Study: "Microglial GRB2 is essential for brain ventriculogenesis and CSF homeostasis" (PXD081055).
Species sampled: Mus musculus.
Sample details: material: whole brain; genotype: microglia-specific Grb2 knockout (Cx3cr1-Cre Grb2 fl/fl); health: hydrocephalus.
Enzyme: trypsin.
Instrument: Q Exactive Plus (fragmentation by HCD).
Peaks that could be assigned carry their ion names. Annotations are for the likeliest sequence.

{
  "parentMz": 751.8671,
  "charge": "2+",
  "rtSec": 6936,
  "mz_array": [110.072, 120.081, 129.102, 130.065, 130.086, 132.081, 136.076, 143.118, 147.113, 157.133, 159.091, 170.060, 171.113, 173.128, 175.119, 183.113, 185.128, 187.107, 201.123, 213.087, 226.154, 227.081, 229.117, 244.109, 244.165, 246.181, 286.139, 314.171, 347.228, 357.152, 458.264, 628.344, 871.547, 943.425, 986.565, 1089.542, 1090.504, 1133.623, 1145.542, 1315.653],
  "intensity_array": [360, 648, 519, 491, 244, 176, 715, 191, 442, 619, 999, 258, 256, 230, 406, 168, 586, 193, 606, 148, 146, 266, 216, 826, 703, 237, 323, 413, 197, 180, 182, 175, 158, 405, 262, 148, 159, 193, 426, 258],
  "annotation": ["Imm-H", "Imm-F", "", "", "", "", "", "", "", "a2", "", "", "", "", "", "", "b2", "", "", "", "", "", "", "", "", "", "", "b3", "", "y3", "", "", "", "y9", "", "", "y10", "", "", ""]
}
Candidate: ALEVFPEFAAAHSN (0.80); none of these (0.20)
Precursor neutral mass: 1501.720 Da